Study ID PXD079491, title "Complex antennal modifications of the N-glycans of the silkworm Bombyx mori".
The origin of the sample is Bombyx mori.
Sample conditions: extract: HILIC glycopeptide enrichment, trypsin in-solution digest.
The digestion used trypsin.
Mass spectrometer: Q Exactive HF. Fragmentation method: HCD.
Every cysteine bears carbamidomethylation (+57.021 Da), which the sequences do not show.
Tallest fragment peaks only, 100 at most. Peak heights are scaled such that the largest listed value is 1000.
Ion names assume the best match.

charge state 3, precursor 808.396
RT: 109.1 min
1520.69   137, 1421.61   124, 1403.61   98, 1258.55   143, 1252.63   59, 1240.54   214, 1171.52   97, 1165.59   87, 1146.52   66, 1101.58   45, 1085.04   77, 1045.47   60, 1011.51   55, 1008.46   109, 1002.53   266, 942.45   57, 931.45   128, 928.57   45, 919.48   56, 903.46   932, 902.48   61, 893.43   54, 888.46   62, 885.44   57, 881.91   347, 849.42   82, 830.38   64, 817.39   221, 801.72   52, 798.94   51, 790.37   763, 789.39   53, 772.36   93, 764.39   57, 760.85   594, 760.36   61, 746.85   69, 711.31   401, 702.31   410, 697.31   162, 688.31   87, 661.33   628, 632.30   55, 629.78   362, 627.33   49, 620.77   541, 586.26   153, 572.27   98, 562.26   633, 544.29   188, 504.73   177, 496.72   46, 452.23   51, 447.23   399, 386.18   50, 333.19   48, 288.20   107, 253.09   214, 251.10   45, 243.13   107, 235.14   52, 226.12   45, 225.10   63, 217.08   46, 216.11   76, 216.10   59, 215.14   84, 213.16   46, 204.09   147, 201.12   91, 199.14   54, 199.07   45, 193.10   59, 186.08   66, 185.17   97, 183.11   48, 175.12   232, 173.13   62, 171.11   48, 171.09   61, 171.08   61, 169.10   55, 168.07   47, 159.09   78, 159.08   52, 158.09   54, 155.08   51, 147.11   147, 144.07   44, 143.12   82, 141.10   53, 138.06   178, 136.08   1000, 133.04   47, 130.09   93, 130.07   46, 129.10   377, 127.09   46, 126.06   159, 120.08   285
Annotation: 175.12: y1 +R, 333.19: y3 +TG, 447.23: y4 +N, 562.26: y5 +N[+0.9840], 661.33: y6 +V, 790.37: y7 +E, 903.46: y8 +I, 452.23: y8^2+, 1002.53: y9 +V, 1165.59: y10 +Y, 1252.63: y11 +S, 830.38: y14^2+ +EDY, 386.18: b3 +FTH, 627.33: b5 +LQ, 764.39: b6 +H, 893.43: b7 +E, 1008.46: b8 +D, 504.73: b8^2+, 1171.52: b9 +Y, 586.26: b9^2+, 1258.55: b10 +S, 629.78: b10^2+, 1421.61: b11 +Y, 711.31: b11^2+, 1520.69: b12 +V, 760.85: b12^2+, 817.39: b13^2+ +I, 881.91: b14^2+ +E, 931.45: b15^2+ +V, 158.09: y1-NH3, 772.36: y7-H2O, 885.44: y8-H2O, 1240.54: b10-H2O, 620.77: b10-H2O^2+, 1403.61: b11-H2O, 702.31: b11-H2O^2+, 159.08: internal TG, 185.17: internal VI-CO, 213.16: internal VI, 215.14: internal IE-CO, 216.10: internal NT, 243.13: internal IE, 251.10: internal YS, 120.08: Imm-F, 136.08: Imm-Y
Proposed peptides:
#1 FTHLQHEDYSYVIEVN[+0.9840]NTGR, probability 0.95
Formula: C107H155N29O36
Protein match: tyrosinase (A0A8R2R5Q3)
Residues: 476-495
Species: Bombyx mori